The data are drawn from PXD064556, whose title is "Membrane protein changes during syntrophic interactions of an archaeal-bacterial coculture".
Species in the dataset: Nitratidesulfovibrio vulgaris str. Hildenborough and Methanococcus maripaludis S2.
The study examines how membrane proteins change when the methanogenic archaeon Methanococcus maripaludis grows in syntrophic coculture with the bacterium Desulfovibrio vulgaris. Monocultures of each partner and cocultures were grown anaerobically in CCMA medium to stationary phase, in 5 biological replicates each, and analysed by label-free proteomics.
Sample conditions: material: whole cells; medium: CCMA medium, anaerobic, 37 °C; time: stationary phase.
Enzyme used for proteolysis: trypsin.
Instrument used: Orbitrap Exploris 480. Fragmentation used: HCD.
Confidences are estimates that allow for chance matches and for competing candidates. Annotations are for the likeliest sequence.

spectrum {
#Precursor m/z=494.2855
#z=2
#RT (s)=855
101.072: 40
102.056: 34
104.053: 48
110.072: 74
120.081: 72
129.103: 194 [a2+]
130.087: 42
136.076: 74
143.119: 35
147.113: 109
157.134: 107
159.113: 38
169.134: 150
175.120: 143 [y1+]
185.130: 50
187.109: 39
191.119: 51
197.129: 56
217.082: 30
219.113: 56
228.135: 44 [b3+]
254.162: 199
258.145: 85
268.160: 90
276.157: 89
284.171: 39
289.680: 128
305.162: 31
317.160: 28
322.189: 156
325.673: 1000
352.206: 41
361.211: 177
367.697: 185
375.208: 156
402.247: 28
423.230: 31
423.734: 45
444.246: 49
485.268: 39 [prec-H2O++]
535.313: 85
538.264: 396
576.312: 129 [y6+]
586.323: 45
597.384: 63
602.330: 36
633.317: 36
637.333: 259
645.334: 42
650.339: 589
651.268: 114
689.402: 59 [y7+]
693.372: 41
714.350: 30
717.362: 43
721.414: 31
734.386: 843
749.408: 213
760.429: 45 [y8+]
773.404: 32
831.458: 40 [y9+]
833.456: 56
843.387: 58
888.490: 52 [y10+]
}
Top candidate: VGAAISVGASR (90%)
Modified residues: none; Mass error: +5.6 ppm; Matched intensity: 10%; Backbone bonds with an ion: 6 of 10; Precursor neutral mass: 986.556 Da
Looks chimeric with: LRQHDVPVSEFR, 3+, precursor 494.93. Ions: 322.189 y2+, 535.313 b4+, 538.264 y4+, 637.333 y5+, 650.339 b5+, 734.386 y6+, 749.408 b6+, 833.456 y7+